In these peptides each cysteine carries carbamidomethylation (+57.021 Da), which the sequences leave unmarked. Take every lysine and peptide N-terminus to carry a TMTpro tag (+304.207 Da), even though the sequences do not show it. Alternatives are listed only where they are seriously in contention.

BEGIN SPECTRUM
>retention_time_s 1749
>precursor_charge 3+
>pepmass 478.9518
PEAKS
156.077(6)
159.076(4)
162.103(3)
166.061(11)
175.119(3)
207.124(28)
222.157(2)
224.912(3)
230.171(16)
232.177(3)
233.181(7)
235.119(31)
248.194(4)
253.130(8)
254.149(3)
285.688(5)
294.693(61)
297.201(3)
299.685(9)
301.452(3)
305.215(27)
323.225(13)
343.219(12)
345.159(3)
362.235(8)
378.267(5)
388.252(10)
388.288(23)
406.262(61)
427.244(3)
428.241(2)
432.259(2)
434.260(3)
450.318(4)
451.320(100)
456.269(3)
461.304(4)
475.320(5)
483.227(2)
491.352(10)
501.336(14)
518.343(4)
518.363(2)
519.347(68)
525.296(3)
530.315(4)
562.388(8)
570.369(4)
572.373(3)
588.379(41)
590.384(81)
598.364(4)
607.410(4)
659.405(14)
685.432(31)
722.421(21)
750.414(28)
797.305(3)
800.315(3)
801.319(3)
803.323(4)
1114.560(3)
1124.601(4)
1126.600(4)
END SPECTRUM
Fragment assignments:
207.12	PH-CO internal
235.12	PH internal
294.69	y_2++
305.22	intact tag
343.22	y_3++
345.16	IAC internal
378.27	a_1
406.26	b_1
451.32	y_1
491.35	a_2
501.34	b_2-H2O
519.35	b_2
562.39	a_3
570.37	y_2-H2O
572.37	b_3-H2O
588.38	y_2
590.38	b_3
685.43	y_3
722.42	a_4
750.41	b_4
Candidate: TIACPHK [firm, 99%]
Mods: only the fixed ones; Molecular formula: C51[13C]14H109N13[15N]4O16S; Monoisotopic mass: 1433.8310 Da; Precursor mass error: +1.8 ppm; Cleavages seen: 6 of 6; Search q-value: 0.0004; Protein: Transcriptional repressor protein YY1 (Yy1, Q00899); Location: 295-301; Measured neutral mass: 1433.834 Da; Residues the ladder does not order: none

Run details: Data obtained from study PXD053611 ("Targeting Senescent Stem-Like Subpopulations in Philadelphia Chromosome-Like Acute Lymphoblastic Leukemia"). The sample was taken from Mus musculus. The sample: run type: fraction series; material: leukemia cells from xenograft; health: CRLF2-rearranged Ph-like B-cell acute lymphoblastic leukemia; treatment: ruxolitinib in vivo; extract: TiO2 phosphopeptide enrichment; mixed channels: ruxolitinib 0, 3, 7, 28, 56 days in two xenograft models; fraction: 11. Protein digestion was performed with trypsin. Instrument: Q Exactive HF, HCD.